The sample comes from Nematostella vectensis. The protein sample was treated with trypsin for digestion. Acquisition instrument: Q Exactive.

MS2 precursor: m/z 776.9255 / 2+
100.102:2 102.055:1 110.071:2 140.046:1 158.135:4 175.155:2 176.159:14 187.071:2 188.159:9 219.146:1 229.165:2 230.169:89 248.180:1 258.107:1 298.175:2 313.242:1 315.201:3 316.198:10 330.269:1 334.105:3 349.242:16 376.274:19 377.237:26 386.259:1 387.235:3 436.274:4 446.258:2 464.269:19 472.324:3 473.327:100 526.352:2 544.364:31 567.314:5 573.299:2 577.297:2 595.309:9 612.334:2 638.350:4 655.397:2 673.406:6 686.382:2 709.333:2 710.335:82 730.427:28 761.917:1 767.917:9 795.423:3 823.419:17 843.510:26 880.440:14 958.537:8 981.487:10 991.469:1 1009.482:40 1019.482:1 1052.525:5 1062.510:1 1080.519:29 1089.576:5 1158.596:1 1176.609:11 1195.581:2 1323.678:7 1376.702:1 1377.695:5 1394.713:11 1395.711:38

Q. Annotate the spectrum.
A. [(376.274, "y1 +K[TMT6plex]"), (473.327, "y2 +P"), (544.364, "y3 +A"), (673.406, "y4 +E"), (730.427, "y5 +G"), (843.510, "y6 +I"), (958.537, "y7 +D"), (1089.576, "y8 +M"), (1176.609, "y9 +S"), (377.237, "b1 +[TMT6plex]-F"), (464.269, "b2 +S"), (595.309, "b3 +M"), (710.335, "b4 +D"), (823.419, "b5 +I"), (880.440, "b6 +G"), (1009.482, "b7 +E"), (1080.519, "b8 +A"), (526.352, "y3-H2O"), (655.397, "y4-H2O"), (1158.596, "y9-H2O"), (446.258, "b2-H2O"), (577.297, "b3-H2O"), (991.469, "b7-H2O"), (1062.510, "b8-H2O"), (349.242, "a1"), (436.274, "a2"), (567.314, "a3"), (795.423, "a5"), (981.487, "a7"), (1052.525, "a8"), (767.917, "prec-H2O^2"), (187.071, "int(GE)"), (258.107, "int(GEA)"), (334.105, "int(SMD)"), (102.055, "imm(E)"), (230.169, "tag ion")]

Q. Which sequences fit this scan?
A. [TMT6plex]-FSMDIGEAPK[TMT6plex] [secure, 99%]

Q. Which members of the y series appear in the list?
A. y1, y2, y3, y4, y5, y6, y7, y8 and y9.

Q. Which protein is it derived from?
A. Transmembrane emp24 domain-containing protein (v1g194562, A7SXK3), residues 110 to 119.

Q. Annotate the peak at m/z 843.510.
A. m/z 843.510 is labelled y6, which refers to the last 6 residues (IGEAPK), charge 1+.